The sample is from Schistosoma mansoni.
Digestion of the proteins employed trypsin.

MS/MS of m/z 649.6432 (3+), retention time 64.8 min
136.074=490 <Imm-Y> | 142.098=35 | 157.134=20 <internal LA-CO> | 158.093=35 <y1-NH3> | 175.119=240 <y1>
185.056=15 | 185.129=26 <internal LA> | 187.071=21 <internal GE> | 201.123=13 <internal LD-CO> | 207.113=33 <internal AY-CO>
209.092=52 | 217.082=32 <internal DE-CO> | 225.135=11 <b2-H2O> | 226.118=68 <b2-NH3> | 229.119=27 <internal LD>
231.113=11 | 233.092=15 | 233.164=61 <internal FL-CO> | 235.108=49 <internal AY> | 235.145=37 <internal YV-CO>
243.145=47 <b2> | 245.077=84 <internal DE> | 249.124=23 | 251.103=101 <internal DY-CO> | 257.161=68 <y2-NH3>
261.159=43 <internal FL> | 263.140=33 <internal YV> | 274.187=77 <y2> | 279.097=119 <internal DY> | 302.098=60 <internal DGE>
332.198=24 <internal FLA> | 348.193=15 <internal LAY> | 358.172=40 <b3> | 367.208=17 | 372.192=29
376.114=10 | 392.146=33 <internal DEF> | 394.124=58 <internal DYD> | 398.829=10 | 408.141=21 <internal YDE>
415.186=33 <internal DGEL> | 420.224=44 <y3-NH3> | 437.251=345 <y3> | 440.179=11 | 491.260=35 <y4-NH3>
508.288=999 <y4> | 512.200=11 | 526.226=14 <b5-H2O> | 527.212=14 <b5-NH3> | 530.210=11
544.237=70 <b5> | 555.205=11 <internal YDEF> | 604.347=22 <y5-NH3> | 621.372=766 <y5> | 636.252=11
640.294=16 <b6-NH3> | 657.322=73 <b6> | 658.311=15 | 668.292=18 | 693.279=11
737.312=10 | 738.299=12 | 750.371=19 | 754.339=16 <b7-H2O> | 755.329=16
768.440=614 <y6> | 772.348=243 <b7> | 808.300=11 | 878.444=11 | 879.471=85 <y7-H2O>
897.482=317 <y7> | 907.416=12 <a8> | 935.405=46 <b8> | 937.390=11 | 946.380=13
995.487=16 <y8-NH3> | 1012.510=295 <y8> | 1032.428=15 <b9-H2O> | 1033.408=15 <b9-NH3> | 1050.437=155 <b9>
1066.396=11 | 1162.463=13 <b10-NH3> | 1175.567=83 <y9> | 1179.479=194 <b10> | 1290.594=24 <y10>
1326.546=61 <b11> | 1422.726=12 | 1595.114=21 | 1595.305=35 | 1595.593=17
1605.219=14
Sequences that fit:
1. NKDGELDYDEFLAYVR - 98%
Mods: none | Monoisotopic mass: 1945.9058 Da | Explained intensity: 93% | Cleavages seen: 13 of 15 | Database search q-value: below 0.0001